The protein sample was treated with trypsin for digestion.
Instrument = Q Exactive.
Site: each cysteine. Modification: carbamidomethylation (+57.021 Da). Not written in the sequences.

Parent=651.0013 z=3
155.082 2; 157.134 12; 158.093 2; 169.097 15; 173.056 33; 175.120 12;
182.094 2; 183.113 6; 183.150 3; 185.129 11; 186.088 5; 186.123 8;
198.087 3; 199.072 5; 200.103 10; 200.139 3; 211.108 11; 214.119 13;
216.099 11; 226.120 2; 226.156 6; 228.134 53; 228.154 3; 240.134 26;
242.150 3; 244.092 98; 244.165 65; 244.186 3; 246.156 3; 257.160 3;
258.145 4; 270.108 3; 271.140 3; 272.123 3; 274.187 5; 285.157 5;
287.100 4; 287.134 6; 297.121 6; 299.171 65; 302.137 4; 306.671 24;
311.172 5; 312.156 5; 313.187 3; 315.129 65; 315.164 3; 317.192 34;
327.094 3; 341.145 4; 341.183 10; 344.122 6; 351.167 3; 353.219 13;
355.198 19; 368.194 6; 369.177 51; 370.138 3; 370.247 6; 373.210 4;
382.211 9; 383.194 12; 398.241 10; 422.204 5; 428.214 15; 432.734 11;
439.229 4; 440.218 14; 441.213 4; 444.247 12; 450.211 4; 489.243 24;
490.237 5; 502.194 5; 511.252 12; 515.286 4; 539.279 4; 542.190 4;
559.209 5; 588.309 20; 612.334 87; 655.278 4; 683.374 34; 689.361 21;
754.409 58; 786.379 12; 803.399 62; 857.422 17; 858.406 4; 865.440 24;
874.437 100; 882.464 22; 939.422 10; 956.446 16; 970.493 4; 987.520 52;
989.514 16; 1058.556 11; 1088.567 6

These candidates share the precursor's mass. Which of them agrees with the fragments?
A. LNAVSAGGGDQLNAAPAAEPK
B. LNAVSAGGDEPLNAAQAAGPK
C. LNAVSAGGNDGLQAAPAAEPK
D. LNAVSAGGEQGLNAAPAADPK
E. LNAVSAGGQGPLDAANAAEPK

Answer: C

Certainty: very high
Peak identities: 244.165 = y2 | 373.210 = y3 | 444.247 = y4 | 515.286 = y5 | 258.145 = y5++ | 612.334 = y6 | 306.671 = y6++ | 683.374 = y7 | 754.409 = y8 | 882.464 = y9 | 228.134 = b2 | 299.171 = b3 | 398.241 = b4 | 956.446 = b11 | 226.156 = y2-H2O | 355.198 = y3-H2O | 865.440 = y9-NH3 | 432.734 = y9-H2O++ | 211.108 = b2-NH3 | 539.279 = b6-NH3 | 939.422 = b11-NH3 | 200.139 = a2 | 370.247 = a4 | 186.088 = internal AGG | 198.087 = internal SAG-H2O | 216.099 = internal SAG | 240.134 = internal AAP | 271.140 = internal QAA | 272.123 = internal AAE | 285.157 = internal NAV | 287.100 = internal GND | 311.172 = internal AAPA | 313.187 = internal LQA | 315.164 = internal VSAG | 344.122 = internal GGND | 368.194 = internal QAAP | 369.177 = internal PAAE